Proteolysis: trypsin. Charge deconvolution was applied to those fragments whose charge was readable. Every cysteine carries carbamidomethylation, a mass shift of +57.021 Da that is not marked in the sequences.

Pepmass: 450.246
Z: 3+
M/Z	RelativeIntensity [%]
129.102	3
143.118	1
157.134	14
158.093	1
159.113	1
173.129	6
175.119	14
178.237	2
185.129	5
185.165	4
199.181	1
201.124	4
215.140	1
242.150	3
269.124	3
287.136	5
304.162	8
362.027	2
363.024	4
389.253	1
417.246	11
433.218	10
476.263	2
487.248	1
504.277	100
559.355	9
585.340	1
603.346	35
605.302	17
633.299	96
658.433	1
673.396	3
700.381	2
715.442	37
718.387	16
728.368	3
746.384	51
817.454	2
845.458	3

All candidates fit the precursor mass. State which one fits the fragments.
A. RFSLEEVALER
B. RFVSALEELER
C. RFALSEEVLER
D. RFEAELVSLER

The answer is D. Matched b and y ions stand at 3 for A, 3 for B, 3 for C and 9 for D.

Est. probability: 99%
Peak assignments:
  158.093 y(1)-NH3
  173.129 SL-CO internal
  175.119 y(1)
  201.124 SL internal
  287.136 y(2)-NH3
  304.162 y(2)
  417.246 y(3)
  433.218 b(3)
  487.248 y(4)-NH3
  504.277 y(4)
  585.340 y(5)-H2O
  603.346 y(5)
  605.302 a(5)
  633.299 b(5)
  718.387 a(6)
  728.368 b(6)-H2O
  746.384 b(6)
  817.454 a(7)
  845.458 b(7)